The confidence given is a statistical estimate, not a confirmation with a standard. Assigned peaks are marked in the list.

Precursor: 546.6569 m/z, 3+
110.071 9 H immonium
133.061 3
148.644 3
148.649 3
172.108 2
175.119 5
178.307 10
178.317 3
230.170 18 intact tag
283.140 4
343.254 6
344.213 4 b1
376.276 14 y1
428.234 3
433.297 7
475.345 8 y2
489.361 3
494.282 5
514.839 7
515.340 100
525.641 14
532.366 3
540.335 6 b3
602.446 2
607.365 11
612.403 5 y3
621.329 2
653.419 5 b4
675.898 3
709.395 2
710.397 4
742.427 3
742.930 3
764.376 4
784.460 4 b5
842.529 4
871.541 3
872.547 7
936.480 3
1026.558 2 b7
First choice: (+229.16)-NPVLMNQHVK(+229.16), high
Chemical formula: C67[13C]8H126N18[15N]2O18S
Theoretical neutral mass: 1636.9489 Da
Error: -0.0 ppm
Share of listed intensity explained: 24%
Protein match: Glycerophosphodiester phosphodiesterase GDPD5 (GDPD5, Q9C907)
Protein positions: 181-190
Taxon: Arabidopsis thaliana
Order not shown by the fragments: P2-V3, N6-Q7

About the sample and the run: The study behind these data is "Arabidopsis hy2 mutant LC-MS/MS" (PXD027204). The biological material was derived from Arabidopsis thaliana. Conditions of this sample: strain: Col-4; material: seedlings; genotype: wild type; medium: half-strength Murashige and Skoog, 1% sucrose, agar; fraction: 5. The proteins underwent trypsin digestion. Data were collected with HCD fragmentation on Orbitrap Fusion Lumos.